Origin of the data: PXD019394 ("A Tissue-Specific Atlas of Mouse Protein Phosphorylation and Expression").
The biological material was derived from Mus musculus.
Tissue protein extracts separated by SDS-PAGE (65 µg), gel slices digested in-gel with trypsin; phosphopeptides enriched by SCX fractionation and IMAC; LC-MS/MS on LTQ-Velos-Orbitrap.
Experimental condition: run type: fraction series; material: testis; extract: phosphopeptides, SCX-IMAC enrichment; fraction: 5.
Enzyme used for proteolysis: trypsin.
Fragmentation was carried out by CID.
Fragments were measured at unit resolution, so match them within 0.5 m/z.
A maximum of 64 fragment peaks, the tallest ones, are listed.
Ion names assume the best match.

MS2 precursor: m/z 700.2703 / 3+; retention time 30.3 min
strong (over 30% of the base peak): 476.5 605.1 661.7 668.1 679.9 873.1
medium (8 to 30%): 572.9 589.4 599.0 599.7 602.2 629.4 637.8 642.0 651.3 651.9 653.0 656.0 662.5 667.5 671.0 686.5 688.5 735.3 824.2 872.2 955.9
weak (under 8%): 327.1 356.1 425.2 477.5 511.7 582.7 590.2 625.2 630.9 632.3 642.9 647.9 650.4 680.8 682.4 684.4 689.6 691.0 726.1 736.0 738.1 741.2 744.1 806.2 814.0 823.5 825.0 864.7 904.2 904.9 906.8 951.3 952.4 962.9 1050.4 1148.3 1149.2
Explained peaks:
| m/z | ion |
|---|---|
| 425.2 | y(3) +HIR |
| 625.2 | y(5) +EA |
| 951.3 | y(8) +PDN |
| 476.5 | y(8)^2 |
| 589.4 | y(10)^2 +PE |
| 679.9 | y(11)^2 +T[+79.9663] |
| 744.1 | y(12)^2 +Q |
| 872.2 | y(14)^2 +PC[+57.0215] |
| 955.9 | y(15)^2 +S[+79.9663] |
| 637.8 | y(15)^3 |
| 356.1 | b(3) +STS[+79.9663] |
| 741.2 | b(6) +PC[+57.0215]Q |
| 1148.3 | b(9) +T[+79.9663]PE |
| 962.9 | b(16)^2 |
| 630.9 | y(11)-H3PO4^2 |
| 823.5 | y(14)-H3PO4^2 |
| 605.1 | y(15)-H3PO4^3 |
| 904.2 | b(7)-H2O |
| 1050.4 | b(9)-H3PO4 |
| 824.2 | y(13)^2 or b(7)-H3PO4 |
| 952.4 | y(8) 13C |
| 1149.2 | b(9) 13C |
Peptide: STS[+79.9663]PC[+57.0215]QT[+79.9663]PEPDNEAHIR
Confidence: more likely than not
Other possibilities: S[+79.9663]TSPC[+57.0215]QT[+79.9663]PEPDNEAHIR (less likely)
From protein: Ubiquitin carboxyl-terminal hydrolase 20 (Usp20, Q8C6M1)
Position in protein: 372-388
Taxon: Mus musculus